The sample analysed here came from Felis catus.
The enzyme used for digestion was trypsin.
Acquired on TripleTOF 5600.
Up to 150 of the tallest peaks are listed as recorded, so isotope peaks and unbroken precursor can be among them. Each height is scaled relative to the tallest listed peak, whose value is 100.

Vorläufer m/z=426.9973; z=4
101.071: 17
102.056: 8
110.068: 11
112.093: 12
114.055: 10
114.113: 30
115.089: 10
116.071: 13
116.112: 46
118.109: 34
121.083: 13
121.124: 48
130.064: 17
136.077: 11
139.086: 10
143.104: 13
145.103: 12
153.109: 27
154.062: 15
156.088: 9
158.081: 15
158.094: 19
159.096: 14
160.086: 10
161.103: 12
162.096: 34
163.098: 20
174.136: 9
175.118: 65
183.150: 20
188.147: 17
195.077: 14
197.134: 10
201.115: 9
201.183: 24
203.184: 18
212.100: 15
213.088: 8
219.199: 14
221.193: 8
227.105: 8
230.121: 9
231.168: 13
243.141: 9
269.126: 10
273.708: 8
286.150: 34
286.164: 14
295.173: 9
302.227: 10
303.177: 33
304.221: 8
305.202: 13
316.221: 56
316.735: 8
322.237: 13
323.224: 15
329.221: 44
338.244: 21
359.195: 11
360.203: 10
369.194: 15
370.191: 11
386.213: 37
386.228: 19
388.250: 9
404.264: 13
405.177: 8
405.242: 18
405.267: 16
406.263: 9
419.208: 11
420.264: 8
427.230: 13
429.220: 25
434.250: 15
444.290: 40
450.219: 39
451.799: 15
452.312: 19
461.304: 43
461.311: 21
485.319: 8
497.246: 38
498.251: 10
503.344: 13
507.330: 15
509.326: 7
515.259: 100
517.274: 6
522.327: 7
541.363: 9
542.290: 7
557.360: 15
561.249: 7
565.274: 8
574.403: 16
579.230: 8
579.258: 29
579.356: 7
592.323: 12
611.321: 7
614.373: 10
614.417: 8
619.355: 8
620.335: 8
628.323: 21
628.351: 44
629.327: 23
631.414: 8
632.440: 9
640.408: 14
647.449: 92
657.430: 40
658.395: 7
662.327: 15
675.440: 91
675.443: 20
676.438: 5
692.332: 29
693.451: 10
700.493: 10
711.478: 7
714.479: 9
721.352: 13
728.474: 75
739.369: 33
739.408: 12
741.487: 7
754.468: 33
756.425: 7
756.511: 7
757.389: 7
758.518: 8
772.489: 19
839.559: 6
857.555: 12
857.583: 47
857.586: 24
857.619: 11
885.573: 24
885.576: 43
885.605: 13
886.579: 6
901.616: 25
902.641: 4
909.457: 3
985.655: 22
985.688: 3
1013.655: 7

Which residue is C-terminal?
R, that is, arginine.

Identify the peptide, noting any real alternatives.
* (+304.21)-RLTPLQLEM(+15.99)QR: confident, 99%

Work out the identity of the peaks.
647.449	a3
175.118	y1
857.583	a5
116.112	reporter ion
329.221	b3-18^2+
885.576	b5
657.430	b3-18
450.219	y3
386.213	y3-64
118.109	reporter ion
286.150	y2-17
303.177	y2
114.113	reporter ion
579.258	y4
692.332	y5
461.311	b1
675.443	b3
158.094	y1-17
772.489	b4
101.071	imm Q
574.403	b2
557.360	b2-17
507.330	b6^2+
1013.655	b6
561.249	y4-18
886.579	b5 13C

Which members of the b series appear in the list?
b1, b2, b3, b4, b5 and b6.

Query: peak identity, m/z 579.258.
Peak at m/z 579.258, assigned y4: the last 4 residues (EMQR), charge 1+.

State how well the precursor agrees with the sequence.
The mass error is -3.4 ppm, as the calculated m/z is 426.9988.